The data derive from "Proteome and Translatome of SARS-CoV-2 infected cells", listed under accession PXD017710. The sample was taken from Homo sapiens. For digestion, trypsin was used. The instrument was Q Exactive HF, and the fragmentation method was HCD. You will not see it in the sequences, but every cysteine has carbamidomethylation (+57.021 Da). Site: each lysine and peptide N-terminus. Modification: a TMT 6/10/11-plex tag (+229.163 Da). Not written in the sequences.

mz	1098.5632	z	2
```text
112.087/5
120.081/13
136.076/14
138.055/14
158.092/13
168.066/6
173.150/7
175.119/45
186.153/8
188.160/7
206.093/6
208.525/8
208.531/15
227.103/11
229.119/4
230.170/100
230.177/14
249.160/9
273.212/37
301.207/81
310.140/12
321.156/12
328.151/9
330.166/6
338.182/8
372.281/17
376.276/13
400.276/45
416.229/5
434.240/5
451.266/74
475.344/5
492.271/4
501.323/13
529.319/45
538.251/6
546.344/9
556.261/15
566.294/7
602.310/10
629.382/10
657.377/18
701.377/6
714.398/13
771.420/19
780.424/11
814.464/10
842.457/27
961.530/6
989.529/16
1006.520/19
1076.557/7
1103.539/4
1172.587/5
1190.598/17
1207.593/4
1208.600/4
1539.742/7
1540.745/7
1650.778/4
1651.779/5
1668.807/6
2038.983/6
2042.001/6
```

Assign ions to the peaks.
175.119 is y1; 338.182 is y2; 451.266 is y3; 566.294 is y4; 780.424 is y6; 1006.520 is y8; 1207.593 is y10; 1539.742 is y14; 301.207 is b1; 400.276 is b2; 529.319 is b3; 657.377 is b4; 714.398 is b5; 771.420 is b6; 842.457 is b7; 989.529 is b8; 1076.557 is b9; 1190.598 is b10; 158.092 is y1-NH3; 321.156 is y2-NH3; 434.240 is y3-NH3; 1103.539 is y9-NH3; 1650.778 is y15-NH3; 1172.587 is b10-H2O; 273.212 is a1; 372.281 is a2; 501.323 is a3; 629.382 is a4; 814.464 is a7; 961.530 is a8; 227.103 is int(PE); 229.119 is int(VE); 310.140 is int(PET-H2O); 328.151 is int(PET); 330.166 is int(TLD); 556.261 is int(PETLD); 112.087 is Imm-R-NH3; 120.081 is Imm-F; 136.076 is Imm-Y; 230.170 is cleaved tag; 1208.600 is y10 isotope; 1540.745 is y14 isotope; 1651.779 is y15-NH3 isotope

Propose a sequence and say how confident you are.
AVEQGGAFSNPETLDLYR
How sure: 99%

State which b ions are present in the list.
b1, b2, b3, b4, b5, b6, b7, b8, b9 and b10.

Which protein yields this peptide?
Acetoacetyl-CoA synthetase (AACS, Q86V21), residues 647 to 664.

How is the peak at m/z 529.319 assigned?
m/z 529.319: b3, the first 3 residues (AVE), charge 1+.

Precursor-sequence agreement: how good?
Error +2.6 ppm vs. calculated m/z 1098.5604.